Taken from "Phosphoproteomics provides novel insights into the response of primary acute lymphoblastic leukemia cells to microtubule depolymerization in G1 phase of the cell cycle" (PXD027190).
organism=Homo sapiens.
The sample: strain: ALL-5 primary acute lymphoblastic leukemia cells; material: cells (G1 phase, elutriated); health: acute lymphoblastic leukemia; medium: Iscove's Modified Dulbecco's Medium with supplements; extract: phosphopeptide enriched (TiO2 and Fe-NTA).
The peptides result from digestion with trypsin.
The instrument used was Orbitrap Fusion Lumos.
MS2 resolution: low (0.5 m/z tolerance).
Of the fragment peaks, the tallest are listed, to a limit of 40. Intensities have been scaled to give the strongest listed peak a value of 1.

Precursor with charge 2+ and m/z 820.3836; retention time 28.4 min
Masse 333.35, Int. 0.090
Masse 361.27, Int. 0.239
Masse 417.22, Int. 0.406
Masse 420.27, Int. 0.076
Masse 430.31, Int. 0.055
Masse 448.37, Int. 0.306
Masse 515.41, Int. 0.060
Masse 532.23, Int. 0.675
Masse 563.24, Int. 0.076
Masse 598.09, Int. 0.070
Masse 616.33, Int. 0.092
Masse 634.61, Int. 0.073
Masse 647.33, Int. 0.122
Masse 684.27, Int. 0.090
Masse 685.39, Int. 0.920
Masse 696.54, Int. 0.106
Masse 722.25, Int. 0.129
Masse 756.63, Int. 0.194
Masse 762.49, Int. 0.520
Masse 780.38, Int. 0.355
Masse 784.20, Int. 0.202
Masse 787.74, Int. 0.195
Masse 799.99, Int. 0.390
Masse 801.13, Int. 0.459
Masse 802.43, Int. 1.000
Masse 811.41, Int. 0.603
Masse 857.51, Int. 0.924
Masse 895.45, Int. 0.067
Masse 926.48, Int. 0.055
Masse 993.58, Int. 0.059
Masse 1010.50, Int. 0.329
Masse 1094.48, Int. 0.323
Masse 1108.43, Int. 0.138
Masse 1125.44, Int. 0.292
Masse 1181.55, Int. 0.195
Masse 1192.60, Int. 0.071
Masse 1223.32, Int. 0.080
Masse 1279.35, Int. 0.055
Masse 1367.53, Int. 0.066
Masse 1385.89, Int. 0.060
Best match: [TMT6plex]-MSPAS[Phospho]PIDDIER
How sure: 99%
Close rivals: none
Theoretical neutral mass: 1638.7527 Da
Precursor error: -0.0 ppm
Backbone bonds with an ion: 7 of 11
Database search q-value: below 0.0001
Protein: ELL-associated factor 2 (EAF2, Q96CJ1)
Fragment assignments:
ion	m/z
a1	333.35
b1	361.27
y3	417.22
a2	420.27
b2-H2O	430.31
b2	448.37
y4-NH3	515.41
y4	532.23
b4-H2O	598.09
b4	616.33
y5	647.33
b5-H3PO4	685.39
precursor-H2O²⁺	811.41
y7	857.51
b7-H3PO4	895.45
y8-H3PO4	926.48
b7	993.58
b8-H3PO4	1010.50
y10-H3PO4	1094.48
b8	1108.43
b9-H3PO4	1125.44
y11-H3PO4	1181.55
y10	1192.60
b9	1223.32
y11	1279.35
b11-H3PO4	1367.53